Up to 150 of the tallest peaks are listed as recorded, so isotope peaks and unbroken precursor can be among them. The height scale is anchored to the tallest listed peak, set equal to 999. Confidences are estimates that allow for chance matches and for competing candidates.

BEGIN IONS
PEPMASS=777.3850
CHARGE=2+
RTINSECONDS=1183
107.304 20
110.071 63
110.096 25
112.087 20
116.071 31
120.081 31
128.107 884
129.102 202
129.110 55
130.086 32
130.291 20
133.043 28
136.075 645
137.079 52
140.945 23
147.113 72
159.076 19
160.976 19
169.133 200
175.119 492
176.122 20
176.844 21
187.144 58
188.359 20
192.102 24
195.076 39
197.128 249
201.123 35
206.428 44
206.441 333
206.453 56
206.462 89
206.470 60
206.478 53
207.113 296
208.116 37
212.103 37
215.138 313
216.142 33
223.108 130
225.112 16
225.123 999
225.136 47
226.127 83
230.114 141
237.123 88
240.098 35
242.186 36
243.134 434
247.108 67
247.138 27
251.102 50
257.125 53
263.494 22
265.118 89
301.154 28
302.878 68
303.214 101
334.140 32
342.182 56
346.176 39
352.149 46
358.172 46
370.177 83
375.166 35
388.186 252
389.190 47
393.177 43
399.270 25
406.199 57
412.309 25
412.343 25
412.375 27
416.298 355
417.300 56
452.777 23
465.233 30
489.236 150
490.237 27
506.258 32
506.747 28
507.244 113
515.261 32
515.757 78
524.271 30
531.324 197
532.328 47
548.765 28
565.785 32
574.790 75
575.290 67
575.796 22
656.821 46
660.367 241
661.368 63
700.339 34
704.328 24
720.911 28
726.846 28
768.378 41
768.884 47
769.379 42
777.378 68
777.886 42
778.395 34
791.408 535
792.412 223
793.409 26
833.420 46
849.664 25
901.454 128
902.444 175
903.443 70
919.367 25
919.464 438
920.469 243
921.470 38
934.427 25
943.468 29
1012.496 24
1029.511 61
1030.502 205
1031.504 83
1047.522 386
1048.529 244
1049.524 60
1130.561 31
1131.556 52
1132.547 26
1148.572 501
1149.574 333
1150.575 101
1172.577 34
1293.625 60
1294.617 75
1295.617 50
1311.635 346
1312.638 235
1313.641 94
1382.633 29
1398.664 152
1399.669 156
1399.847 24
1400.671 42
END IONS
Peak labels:
112.087: imm R-NH3
128.107: a1
129.110: a1 isotope
136.075: imm Y
137.079: imm Y isotope
175.119: y1
176.122: y1 isotope
212.103: int(TQ-H2O)
215.138: a2
216.142: a2 isotope
223.108: int(SY-CO)
225.123: b2-H2O
226.127: b2-H2O isotope
230.114: int(TQ)
237.123: int(YT-CO)
242.186: int(LK)
243.134: b2
247.108: int(YT-H2O)
251.102: int(SY)
257.125: int(QQ)
265.118: int(YT)
303.214: y2
334.140: int(SYT-H2O)
352.149: int(SYT)
358.172: int(TQQ)
375.166: int(YTQ-H2O)
388.186: b3-H2O
389.190: b3-H2O isotope
393.177: int(YTQ)
399.270: y3-NH3
406.199: b3
416.298: y3
417.300: y3 isotope
489.236: b4-H2O
490.237: b4-H2O isotope
507.244: b4
515.261: y8-H2O++
515.757: y8-NH3++
524.271: y8++
531.324: y4
532.328: y4 isotope
565.785: y9-H2O++
574.790: y9++
575.290: y9++ isotope
575.796: y9++ 2nd isotope
660.367: y5
661.368: y5 isotope
768.378: prec-H2O++
768.884: prec-H2O++ isotope
769.379: prec-H2O++ 2nd isotope
791.408: y6
792.412: y6 isotope
793.409: y6 2nd isotope
901.454: y7-H2O
902.444: y7-NH3
903.443: y7-NH3 isotope
919.464: y7
920.469: y7 isotope
921.470: y7 2nd isotope
1029.511: y8-H2O
1030.502: y8-NH3
1031.504: y8-NH3 isotope
1047.522: y8
1048.529: y8 isotope
1049.524: y8 2nd isotope
1130.561: y9-H2O
1148.572: y9
1149.574: y9 isotope
1150.575: y9 2nd isotope
1293.625: y10-H2O
1294.617: y10-NH3
1295.617: y10-NH3 isotope
1311.635: y10
1312.638: y10 isotope
1313.641: y10 2nd isotope
1398.664: y11
1399.669: y11 isotope
1400.671: y11 2nd isotope
Plausible peptides:
1. (ac)-LSYTQQMEDLKR | 90%
Elemental formula: C66H108N18O23S | Precursor error: -0.1 ppm | Matched intensity: 78% | Bond coverage: 11 of 11 | From protein: Myosin-6 (Myh6, Q02566) | Residues: 1308-1319 | Species: Mus musculus

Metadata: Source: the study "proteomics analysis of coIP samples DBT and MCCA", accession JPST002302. The sample analysed here came from Mus musculus. Sample conditions: genotype: wild type; treatment: IgG control pull-down. The enzyme used for digestion was trypsin. Instrument = Q Exactive; fragmentation = HCD.